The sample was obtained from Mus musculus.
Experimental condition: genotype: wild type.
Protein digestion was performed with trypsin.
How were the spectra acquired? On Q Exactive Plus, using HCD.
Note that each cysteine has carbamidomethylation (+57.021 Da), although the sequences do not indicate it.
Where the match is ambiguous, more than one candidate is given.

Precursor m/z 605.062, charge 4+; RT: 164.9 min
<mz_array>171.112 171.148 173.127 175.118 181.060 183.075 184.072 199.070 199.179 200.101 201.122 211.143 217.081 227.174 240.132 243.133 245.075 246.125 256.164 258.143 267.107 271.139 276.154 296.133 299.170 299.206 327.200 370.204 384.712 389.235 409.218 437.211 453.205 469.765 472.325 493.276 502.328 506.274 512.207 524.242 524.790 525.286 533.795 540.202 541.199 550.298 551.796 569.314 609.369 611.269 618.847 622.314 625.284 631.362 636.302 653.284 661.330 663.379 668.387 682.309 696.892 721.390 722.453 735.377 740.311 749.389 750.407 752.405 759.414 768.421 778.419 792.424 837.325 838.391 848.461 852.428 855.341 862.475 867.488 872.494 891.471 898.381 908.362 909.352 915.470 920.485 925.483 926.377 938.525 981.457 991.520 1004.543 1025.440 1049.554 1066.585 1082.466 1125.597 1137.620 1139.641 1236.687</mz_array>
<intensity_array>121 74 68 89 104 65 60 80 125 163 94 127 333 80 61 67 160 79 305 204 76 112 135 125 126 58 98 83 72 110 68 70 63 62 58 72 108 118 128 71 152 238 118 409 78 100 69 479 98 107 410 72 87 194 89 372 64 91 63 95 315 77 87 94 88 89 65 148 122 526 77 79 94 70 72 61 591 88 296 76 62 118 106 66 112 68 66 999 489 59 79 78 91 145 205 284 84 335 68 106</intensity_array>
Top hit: N[Deamidated]ESAHISDAVGVVAQAVHELLEK (98%)
Modifications: deamidation on N1
Elemental formula: C104H169N29O37
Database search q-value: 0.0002
Protein: Glutamate receptor ionotropic, NMDA 1 (Grin1, P35438)
Residues: 276-298
Species: Mus musculus
Neutral mass: 2416.219 Da
Interpreted peaks: 171.11 AV internal | 173.13 IS-CO internal | 199.18 LL-CO internal | 200.10 AQ internal | 201.12 IS internal | 217.08 a2 | 227.17 LL internal | 243.13 EL internal | 245.08 b2 | 256.16 VGV internal | 258.14 y2-H2O | 267.11 HE internal | 271.14 AQA internal | 276.15 y2 | 296.13 SAH internal | 299.17 VAQ internal | 327.20 AVGV internal | 370.20 VAQA internal | 384.71 y6^2+ | 389.24 y3 | 409.22 SAHI internal | 437.21 AVHE internal | 453.21 HISD internal | 469.77 y8^2+ | 493.28 HELL internal | 512.21 a5 | 524.79 y9-H2O^2+ | 525.29 y9-NH3^2+ | 533.80 y9^2+ | 540.20 b5 | 569.31 y10^2+ | 618.85 y11^2+ | 631.36 y5 | 653.28 b6 | 668.39 y12^2+ | 696.89 y13^2+ | 740.31 b7 | 750.41 y6-H2O | 768.42 y6 | 837.33 b8-H2O | 855.34 b8 | 867.49 y7 | 898.38 a9 | 908.36 b9-H2O | 909.35 b9-NH3 | 926.38 b9 | 938.53 y8 | 1025.44 b10 | 1049.55 y9-NH3 | 1066.59 y9 | 1082.47 b11 | 1137.62 y10 | 1236.69 y11